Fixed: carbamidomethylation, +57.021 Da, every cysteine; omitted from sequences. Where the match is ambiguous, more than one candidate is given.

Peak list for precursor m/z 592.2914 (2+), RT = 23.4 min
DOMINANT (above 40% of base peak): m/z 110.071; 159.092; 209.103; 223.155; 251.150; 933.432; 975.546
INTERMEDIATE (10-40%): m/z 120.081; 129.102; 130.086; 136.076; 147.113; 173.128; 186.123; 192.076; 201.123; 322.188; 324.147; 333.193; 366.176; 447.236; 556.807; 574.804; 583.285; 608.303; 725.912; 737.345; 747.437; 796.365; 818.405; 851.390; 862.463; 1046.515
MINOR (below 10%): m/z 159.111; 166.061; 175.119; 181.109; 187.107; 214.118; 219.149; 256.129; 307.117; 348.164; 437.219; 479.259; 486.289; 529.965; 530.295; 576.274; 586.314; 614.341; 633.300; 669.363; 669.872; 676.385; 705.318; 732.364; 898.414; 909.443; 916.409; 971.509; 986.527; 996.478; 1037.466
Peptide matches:
  HLDLEENWK, 99%
Molecular formula: C53H78N14O17 | Mass error: +1.1 ppm | Explained intensity: 54% | Backbone bonds with an ion: 8 of 8 | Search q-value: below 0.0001
Labelled peaks: immonium H = 110.071; y7 = 933.432; b2 = 251.150; a2 = 223.155; immonium W = 159.092; y8 = 1046.515; y1 = 147.113; b7 = 851.390; y1-H2O = 129.102; y1-NH3 = 130.086; y2 = 333.193; b6 = 737.345; y6 = 818.405; b3 = 366.176; precursor-H2O^2+ = 583.285; y3 = 447.236; b5 = 608.303; b8 = 1037.466; y7-NH3 = 916.409; b3-H2O = 348.164; y4 = 576.274; b4 = 479.259; y5 = 705.318

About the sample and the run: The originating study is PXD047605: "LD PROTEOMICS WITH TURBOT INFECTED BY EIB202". The sample is from Scophthalmus maximus. Cleaved with trypsin. Peptides were fragmented with HCD and the spectra were recorded on Q Exactive HF.